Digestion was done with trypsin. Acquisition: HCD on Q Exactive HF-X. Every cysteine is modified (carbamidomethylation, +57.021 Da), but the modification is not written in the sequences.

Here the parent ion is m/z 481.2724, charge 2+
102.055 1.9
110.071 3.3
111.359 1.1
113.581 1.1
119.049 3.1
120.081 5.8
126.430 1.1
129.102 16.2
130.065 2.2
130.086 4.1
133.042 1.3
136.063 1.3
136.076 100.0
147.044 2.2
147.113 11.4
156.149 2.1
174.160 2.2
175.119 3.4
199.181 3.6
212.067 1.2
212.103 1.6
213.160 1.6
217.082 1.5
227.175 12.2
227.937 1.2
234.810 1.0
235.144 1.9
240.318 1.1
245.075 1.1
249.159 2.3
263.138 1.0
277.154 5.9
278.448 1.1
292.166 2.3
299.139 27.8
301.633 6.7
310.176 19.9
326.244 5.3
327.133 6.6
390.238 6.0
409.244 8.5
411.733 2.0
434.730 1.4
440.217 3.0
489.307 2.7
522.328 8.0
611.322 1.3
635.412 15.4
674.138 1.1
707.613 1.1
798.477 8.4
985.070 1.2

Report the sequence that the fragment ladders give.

For precursor m/z 481.2724 and charge 2+: neutral mass 960.530 Da.

We read the y series from the C-terminus, starting from water plus a proton (19.018):
y1 147.113: +128.095 = K
y2 310.176: +163.063 = Y
y3 409.244: +99.068 = V
y4 522.328: +113.084 = L/I
y5 635.412: +113.084 = L/I
y6 798.477: +163.065 = Y
The gap from the last y ion to the whole peptide (MH+) is 163.06, which corresponds to Y

The b series goes from the N-terminus, and its starting value is a proton (1.007):
b2 327.133: +326.126 = maybe Y + Y
b3 440.217: +113.084 = L/I

It matches YYLLVYK, which is 960.532 Da by calculation. The mass differences alone cannot distinguish L from I.

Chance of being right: 0.99
Fragment ions: 147.11 y1 | 310.18 y2 | 409.24 y3 | 522.33 y4 | 635.41 y5 | 798.48 y6 | 327.13 b2 | 440.22 b3 | 129.10 y1-H2O | 130.09 y1-NH3 | 292.17 y2-H2O | 299.14 a2 | 199.18 internal LL-CO | 213.16 internal LV | 227.18 internal LL | 235.14 internal VY-CO | 249.16 internal YL-CO | 263.14 internal VY | 277.15 internal YL | 326.24 internal LLV | 390.24 internal YLL | 489.31 internal YLLV | 136.08 imm. Y